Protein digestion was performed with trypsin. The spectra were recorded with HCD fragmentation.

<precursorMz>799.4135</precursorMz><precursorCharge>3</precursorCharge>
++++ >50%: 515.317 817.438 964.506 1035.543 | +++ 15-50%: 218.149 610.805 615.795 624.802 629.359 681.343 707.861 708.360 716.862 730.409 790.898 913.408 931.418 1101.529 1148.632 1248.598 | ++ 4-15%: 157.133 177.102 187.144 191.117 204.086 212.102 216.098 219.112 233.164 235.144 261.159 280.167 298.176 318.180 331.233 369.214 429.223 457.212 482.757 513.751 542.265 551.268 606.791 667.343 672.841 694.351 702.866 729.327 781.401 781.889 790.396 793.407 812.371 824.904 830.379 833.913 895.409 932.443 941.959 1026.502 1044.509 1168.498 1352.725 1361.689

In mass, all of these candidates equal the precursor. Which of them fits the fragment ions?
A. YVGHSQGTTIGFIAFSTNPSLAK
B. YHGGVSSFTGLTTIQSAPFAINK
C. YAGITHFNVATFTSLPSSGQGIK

A fits best.

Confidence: confident, 99%
Ions assigned: {"964.506": "y(9)", "1035.543": "y(10)", "817.438": "y(8)", "515.317": "y(5)", "716.862": "b(14)++", "1101.529": "b(11)", "1248.598": "b(12)", "624.802": "b(12)++", "730.409": "y(7)", "681.343": "b(13)++", "218.149": "y(2)", "629.359": "y(6)", "1148.632": "y(11)", "708.360": "b(14)-H2O++ M+1", "931.418": "b(9)", "615.795": "b(12)-H2O++", "790.898": "b(15)++ M+1", "913.408": "b(9)-H2O", "707.861": "b(14)-H2O++", "551.268": "b(11)++", "1044.509": "b(10)", "331.233": "y(3)", "298.176": "int. PSL", "542.265": "b(11)-H2O++", "833.913": "b(16)++", "830.379": "b(8)", "191.117": "int. AF-CO", "1361.689": "b(13)", "790.396": "b(15)++", "233.164": "int. FI-CO", "1352.725": "y(13)", "235.144": "a(2)", "1026.502": "b(10)-H2O", "318.180": "int. IGF", "781.889": "b(15)-NH3++", "793.407": "precursor-H2O+++", "261.159": "int. FI", "482.757": "y(9)++", "812.371": "b(8)-H2O", "216.098": "int. SQ", "212.102": "int. NP", "824.904": "b(16)-H2O++", "280.167": "int. PSL-H2O", "219.112": "int. AF", "513.751": "b(10)-H2O++", "369.214": "int. PSLA", "729.327": "b(7)"}